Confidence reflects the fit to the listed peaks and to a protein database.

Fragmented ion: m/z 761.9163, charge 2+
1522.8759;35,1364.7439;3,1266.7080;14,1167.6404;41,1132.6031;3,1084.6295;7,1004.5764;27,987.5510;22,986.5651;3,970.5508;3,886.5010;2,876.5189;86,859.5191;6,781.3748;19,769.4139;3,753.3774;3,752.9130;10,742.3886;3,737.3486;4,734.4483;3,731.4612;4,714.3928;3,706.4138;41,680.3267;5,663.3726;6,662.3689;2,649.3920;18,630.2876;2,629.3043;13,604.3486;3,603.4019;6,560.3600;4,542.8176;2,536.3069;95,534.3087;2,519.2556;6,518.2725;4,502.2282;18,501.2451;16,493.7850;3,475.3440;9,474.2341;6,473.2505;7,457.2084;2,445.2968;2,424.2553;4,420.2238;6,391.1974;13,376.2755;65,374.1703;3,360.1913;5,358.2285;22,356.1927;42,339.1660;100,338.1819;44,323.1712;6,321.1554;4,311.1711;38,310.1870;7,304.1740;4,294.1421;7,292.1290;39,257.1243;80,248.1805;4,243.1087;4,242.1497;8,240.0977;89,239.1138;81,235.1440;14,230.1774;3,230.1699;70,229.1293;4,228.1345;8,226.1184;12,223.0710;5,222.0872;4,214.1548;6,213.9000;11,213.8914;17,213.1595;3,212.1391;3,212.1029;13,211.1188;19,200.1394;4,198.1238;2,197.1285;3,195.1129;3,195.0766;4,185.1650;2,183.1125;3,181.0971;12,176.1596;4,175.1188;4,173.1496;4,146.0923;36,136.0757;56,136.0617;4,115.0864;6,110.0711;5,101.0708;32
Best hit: QQVYQLGGIC[Carbamidomethyl]K[TMT6plex]
Probability: 0.99
Modifications: carbamidomethylation on C10 and a TMT 6/10/11-plex tag on K11; Molecular formula: C64[13C]4H112N17[15N]O19S; Mass error: +0.3 ppm; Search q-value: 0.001; Protein: Plakophilin-1 (PKP1, Q13835); Protein positions: 281-291; Species: Homo sapiens; Measured neutral mass: 1521.818 Da
Peak assignments: 101.0708 a1 | 136.0757 Y immonium | 200.1394 int(QV-CO) | 214.1548 int(QL-CO) | 228.1345 int(QV) | 229.1293 a2 | 230.1699 intact tag | 239.1138 b2-H2O | 240.0977 b2-NH3 | 242.1497 int(QL) | 257.1243 b2 | 292.1290 int(YQ) | 338.1819 b3-H2O | 339.1660 b3-NH3 | 356.1927 b3 | 376.2755 y1 | 391.1974 int(QVY) | 501.2451 b4-H2O | 502.2282 b4-NH3 | 519.2556 b4 | 536.3069 y2 | 629.3043 b5-H2O | 630.2876 b5-NH3 | 649.3920 y3 | 706.4138 y4 | 742.3886 b6-H2O | 752.9130 precursor-H2O(2+) | 876.5189 y6 | 987.5510 y7-NH3 | 1004.5764 y7 | 1167.6404 y8 | 1266.7080 y9

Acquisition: Source organism: Homo sapiens. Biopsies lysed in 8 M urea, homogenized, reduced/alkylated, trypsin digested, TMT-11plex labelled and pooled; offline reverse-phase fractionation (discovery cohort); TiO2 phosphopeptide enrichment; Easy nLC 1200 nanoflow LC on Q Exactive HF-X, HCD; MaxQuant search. Sample conditions: material: esophageal biopsy; multiplexed: Barrett's esophagus, paired adjacent normal and non-Barrett's control biopsies. Enzyme used for proteolysis: trypsin. Instrument of acquisition: Q Exactive HF-X. Peaks come from MaxQuant's processed lists, in which most multiply charged fragments are given as 1+.